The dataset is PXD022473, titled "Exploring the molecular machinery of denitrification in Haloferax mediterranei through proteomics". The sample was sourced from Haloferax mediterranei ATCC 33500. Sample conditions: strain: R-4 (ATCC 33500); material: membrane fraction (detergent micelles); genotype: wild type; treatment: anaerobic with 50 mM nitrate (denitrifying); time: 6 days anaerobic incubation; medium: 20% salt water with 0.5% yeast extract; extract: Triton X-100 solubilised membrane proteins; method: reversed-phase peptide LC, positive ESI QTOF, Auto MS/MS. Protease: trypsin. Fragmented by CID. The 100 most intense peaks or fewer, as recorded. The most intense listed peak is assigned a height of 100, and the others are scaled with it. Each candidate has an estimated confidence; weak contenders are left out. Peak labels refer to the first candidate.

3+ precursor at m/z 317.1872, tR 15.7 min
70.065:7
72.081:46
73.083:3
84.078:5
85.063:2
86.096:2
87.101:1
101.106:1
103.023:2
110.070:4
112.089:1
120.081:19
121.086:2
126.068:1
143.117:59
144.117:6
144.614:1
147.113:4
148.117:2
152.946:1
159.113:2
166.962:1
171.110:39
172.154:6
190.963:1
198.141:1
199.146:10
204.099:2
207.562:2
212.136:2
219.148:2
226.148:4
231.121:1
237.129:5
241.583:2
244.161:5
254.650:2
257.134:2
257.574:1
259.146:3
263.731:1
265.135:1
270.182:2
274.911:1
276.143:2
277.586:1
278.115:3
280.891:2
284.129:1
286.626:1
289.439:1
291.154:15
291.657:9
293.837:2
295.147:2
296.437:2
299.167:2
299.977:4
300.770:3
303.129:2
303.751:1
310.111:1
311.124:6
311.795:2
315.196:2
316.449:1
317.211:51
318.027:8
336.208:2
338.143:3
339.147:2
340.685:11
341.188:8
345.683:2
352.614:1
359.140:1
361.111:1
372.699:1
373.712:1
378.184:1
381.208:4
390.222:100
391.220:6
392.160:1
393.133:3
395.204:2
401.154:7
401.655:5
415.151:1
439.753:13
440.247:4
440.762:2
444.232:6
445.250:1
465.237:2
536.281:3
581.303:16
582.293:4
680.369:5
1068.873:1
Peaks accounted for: 70.065 = imm(P), 72.081 = imm(V), 73.083 = imm(V) iso1, 101.106 = imm(K), 110.070 = imm(H), 143.117 = a2, 147.113 = y1, 171.110 = b2, 244.161 = y2, 270.182 = b3, 291.154 = y5(2+), 291.657 = y5(2+) iso1, 315.196 = y3, 338.143 = internal HEA, 340.685 = y6(2+), 341.188 = y6(2+) iso1, 390.222 = y7(2+), 439.753 = y8(2+), 581.303 = y5, 680.369 = y6
Top candidate: AVVVHEAPK [98%]
Modifications: none; Calculated monoisotopic mass: 948.5393 Da; Error: +0.5 ppm; Backbone bonds with an ion: 7 of 8; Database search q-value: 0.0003; Organism: Haloferax mediterranei